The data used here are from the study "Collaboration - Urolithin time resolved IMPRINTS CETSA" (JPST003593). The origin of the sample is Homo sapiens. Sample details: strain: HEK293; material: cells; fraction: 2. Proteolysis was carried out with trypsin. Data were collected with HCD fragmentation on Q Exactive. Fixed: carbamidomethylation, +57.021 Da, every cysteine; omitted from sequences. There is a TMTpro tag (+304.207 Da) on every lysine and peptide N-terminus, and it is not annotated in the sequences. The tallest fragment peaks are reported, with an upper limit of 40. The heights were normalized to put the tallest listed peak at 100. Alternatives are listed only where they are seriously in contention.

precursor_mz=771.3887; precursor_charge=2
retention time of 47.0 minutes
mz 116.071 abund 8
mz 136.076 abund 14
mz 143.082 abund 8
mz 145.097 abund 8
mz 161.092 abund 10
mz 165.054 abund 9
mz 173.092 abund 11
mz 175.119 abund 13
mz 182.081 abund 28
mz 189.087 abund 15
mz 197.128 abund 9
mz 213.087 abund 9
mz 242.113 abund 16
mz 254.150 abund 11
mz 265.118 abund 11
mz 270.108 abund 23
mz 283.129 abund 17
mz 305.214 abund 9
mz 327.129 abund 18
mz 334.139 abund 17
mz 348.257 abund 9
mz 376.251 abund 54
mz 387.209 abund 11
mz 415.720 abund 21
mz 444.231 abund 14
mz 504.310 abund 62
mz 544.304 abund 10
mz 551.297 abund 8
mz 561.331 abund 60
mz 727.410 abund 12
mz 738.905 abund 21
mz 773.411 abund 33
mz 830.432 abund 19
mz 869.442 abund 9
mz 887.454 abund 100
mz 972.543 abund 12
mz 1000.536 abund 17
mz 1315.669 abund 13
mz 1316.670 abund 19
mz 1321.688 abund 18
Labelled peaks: 136.08: immonium Y | 145.10: int TA-CO | 161.09: int ST-CO | 173.09: int TA | 182.08: y1 | 189.09: int ST | 213.09: int PD | 265.12: y2-H2O | 270.11: int GPD | 283.13: y2 | 305.21: tag ion | 327.13: int GPDG | 348.26: a1 | 376.25: b1 | 504.31: b2 | 544.30: b3-NH3 | 561.33: b3 | 773.41: b5 | 830.43: b6 | 869.44: b7-H2O | 887.45: b7 | 972.54: a8 | 1000.54: b8
Best candidate: AQGPDGGLTASTY
How sure: near certain
Modified residues: only the fixed ones
Calculated mass: 1540.7694 Da
Error: -4.2 ppm
Bonds covered: 9 of 12
Termini: one end was not made by the enzyme